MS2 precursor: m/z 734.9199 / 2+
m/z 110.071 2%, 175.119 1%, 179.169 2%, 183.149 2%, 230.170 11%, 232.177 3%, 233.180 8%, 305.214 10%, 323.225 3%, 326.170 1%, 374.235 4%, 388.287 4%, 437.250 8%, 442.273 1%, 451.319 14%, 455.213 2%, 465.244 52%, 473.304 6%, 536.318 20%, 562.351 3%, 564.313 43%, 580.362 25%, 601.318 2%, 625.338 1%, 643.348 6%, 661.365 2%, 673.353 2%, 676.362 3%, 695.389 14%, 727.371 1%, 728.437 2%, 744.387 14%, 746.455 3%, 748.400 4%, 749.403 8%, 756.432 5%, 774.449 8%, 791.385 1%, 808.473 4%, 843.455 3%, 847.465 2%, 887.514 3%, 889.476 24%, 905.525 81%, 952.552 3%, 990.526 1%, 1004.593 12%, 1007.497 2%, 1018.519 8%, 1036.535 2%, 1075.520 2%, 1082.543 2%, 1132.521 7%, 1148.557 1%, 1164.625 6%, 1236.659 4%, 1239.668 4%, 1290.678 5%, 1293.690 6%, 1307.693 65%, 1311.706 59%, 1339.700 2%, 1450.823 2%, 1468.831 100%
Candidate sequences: {"[TMTpro]-C[Carbamidomethyl]VPLDEK[TMTpro]": "99%"}
Modifications: a TMTpro tag on the N-terminus, carbamidomethylation on C1 and a TMTpro tag on K7
Precursor error: +0.0 ppm
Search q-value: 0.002
Protein's organism: Rattus norvegicus
Peptide ends: one end was not made by the enzyme
Peak identities:
intact tag 305.214
int PLD 326.170
a1 437.250
y1 451.319
int PLDE 455.213
b1 465.244
a2 536.318
y2-H2O 562.351
b2 564.313
y2 580.362
b3 661.365
y3 695.389
a4 746.455
b4-H2O 756.432
b4 774.449
y4 808.473
y5-H2O 887.514
b5 889.476
y5 905.525
a6 990.526
y6 1004.593
b6 1018.519
precursor 1468.831

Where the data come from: The sample was sourced from Rattus norvegicus. The sample: material: hippocampus; time: aged (70 weeks old at start); tmt mix: ethanol gavage and water gavage rats; fraction: 23. Peptides were produced with trypsin as the protease. The instrument was Q Exactive HF.